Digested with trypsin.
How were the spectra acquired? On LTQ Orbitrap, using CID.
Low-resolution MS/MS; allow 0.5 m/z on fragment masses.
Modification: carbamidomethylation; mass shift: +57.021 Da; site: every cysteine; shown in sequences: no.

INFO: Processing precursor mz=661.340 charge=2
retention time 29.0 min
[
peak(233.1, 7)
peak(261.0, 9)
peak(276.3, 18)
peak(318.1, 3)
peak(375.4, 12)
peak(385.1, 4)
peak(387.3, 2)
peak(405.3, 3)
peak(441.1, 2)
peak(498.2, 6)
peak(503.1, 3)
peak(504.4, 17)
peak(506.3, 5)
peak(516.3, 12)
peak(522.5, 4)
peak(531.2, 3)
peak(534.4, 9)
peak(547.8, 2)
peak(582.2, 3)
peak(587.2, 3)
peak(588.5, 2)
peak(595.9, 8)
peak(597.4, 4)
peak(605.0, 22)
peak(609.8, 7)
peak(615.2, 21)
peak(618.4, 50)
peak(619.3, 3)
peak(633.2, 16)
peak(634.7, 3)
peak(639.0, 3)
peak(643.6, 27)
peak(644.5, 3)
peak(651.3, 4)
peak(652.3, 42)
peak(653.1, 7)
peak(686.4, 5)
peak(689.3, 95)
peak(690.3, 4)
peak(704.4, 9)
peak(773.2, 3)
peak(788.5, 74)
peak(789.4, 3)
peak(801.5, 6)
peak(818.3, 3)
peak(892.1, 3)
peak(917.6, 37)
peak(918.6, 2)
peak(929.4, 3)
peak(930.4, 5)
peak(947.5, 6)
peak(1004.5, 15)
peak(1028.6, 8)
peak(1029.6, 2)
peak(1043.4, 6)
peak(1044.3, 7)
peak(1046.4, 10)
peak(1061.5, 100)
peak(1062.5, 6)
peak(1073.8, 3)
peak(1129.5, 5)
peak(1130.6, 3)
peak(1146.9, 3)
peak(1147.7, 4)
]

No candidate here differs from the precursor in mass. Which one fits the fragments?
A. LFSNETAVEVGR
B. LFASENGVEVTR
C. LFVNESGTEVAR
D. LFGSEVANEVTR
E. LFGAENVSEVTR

Answer: D
Matched b and y ion counts: 5 for A, 13 for B, 6 for C, 22 for D and 15 for E.

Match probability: 0.99
Assignments: 1061.5 y10; 689.3 y6; 788.5 y7; 618.4 y5; 652.3 p-H2O++; 917.6 y8; 605.0 y11++; 615.2 b6-H2O; 276.3 y2; 504.4 y4; 633.2 b6; 1004.5 y9; 516.3 b5-H2O; 375.4 y3; 1046.4 b10; 534.4 b5; 261.0 b2; 704.4 b7; 1028.6 b10-H2O; 233.1 a2; 947.5 b9; 801.5 b8-NH3; 1062.5 y10 isotope; 1129.5 b11-H2O; 930.4 b9-NH3; 686.4 b7-H2O; 506.3 a5; 690.3 y6 isotope; 1147.7 b11; 789.4 y7 isotope; 318.1 b3; 619.3 y5 isotope; 929.4 b9-H2O; 818.3 b8; 405.3 b4; 387.3 b4-H2O; 918.6 y8 isotope